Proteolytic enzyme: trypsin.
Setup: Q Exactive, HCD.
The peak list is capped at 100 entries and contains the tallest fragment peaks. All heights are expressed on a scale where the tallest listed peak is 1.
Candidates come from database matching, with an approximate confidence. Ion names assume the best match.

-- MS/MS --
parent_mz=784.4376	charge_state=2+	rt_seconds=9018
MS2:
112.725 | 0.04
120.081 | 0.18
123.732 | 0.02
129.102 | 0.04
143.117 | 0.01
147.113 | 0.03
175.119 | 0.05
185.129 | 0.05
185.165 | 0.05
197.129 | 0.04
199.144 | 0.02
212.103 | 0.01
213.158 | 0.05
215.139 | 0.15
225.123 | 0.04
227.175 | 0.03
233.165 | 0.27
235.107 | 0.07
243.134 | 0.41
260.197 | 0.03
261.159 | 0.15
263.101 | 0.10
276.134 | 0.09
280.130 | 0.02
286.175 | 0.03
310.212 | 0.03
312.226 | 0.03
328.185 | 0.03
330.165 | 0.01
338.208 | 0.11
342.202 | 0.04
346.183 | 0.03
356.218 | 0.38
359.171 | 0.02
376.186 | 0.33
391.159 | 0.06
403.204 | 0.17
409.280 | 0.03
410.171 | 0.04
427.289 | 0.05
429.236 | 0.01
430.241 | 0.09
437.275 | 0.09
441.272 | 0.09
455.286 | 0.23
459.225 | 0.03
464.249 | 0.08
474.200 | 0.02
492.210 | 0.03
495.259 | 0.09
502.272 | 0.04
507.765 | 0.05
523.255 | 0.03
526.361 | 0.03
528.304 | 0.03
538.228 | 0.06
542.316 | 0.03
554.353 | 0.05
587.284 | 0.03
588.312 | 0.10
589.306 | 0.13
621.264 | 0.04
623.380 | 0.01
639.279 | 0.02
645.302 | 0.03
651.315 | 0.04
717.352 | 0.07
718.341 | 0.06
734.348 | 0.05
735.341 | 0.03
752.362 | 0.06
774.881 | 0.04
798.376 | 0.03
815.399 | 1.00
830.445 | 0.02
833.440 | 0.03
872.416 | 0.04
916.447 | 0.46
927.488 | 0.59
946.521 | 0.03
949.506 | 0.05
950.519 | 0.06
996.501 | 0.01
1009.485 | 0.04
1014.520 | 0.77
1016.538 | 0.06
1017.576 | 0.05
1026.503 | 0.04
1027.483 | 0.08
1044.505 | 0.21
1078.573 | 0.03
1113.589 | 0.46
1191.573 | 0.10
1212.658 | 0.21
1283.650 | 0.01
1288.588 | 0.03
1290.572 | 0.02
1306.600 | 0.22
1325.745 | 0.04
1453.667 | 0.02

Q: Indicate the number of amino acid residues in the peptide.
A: Length: 15 residues.

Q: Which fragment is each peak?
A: 1014.520 y10+; 927.488 y9+; 1113.589 y11+; 243.134 b2+; 356.218 b3+; 455.286 b4+; 1212.658 y12+; 215.139 a2+; 338.208 b3-H2O+; 588.312 y6+; 430.241 y4+; 437.275 b4-H2O+; 464.249 y9++; 717.352 y7+; 213.158 internal IV; 554.353 b5+; 427.289 a4+; 185.165 internal IV-CO; 507.765 y10++; 175.119 y1+; 1325.745 y13+; 225.123 b2-H2O+; 526.361 a5+; 227.175 internal LI; 312.226 internal IVV; 286.175 internal VVS; 199.144 internal VV; 623.380 b6-H2O+

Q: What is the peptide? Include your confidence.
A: ELIVVSPIEGTPASR (prob. 99%)
Further peaks fit a co-eluting peptide: IFDFQTPESVGGNR (2+), giving 261.159 b2+; 346.183 y3+; 376.186 b3+; 403.204 y4+; 502.272 y5+; 523.255 b4+; 589.306 y6+; 651.315 b5+; 752.362 b6+; 815.399 y8+; 916.447 y9+; 1044.505 y10+; 1191.573 y11+; 1306.600 y12+; 1453.667 y13+